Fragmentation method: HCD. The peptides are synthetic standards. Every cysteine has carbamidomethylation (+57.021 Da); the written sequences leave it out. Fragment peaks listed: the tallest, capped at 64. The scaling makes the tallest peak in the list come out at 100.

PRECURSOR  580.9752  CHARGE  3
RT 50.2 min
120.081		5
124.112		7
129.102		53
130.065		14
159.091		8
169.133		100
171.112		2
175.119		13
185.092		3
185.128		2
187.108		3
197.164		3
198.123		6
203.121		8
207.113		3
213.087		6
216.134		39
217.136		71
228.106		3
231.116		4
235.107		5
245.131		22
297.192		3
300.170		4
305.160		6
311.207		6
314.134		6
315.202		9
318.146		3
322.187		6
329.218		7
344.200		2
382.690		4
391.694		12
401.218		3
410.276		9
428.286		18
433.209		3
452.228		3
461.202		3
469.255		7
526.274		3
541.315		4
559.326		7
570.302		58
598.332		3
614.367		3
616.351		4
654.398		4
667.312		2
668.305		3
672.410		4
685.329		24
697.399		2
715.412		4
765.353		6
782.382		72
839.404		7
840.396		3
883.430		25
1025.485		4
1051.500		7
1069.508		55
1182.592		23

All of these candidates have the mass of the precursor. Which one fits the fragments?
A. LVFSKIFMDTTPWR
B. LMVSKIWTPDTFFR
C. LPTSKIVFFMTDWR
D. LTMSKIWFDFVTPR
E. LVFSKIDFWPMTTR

Option B, LMVSKIWTPDTFFR.

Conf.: 0.99
Peak labels:
y6	782.382
a2	217.136
y4	570.302
y8	1069.508
int(SK)	216.134
y7	883.430
y5	685.329
y9	1182.592
b2	245.131
int(VSKI)	428.286
y1	175.119
y6^2	391.694
int(VSK)	315.202
imm. W	159.091
int(MV-28)	203.121
int(SKI)	329.218
y3	469.255
b5	559.326
y8-18	1051.500
y2-17	305.160
y6-17	765.353
int(PD)	213.087
int(SKI-18)	311.207
y2	322.187
int(SK-18)	198.123
int(TPD)	314.134
imm. F	120.081
int(IW)	300.170
int(MV)	231.116
b5-18	541.315
y6-18^2	382.690
b6-18	654.398
b6	672.410
int(PD-28)	185.092
int(PDTF)	461.202
y7-18^2	433.209
int(VS)	187.108
int(IWT)	401.218
y5-17	668.305
int(VSK-18)	297.192
y3-17	452.228
int(MVS)	318.146
y5-18	667.312
b3	344.200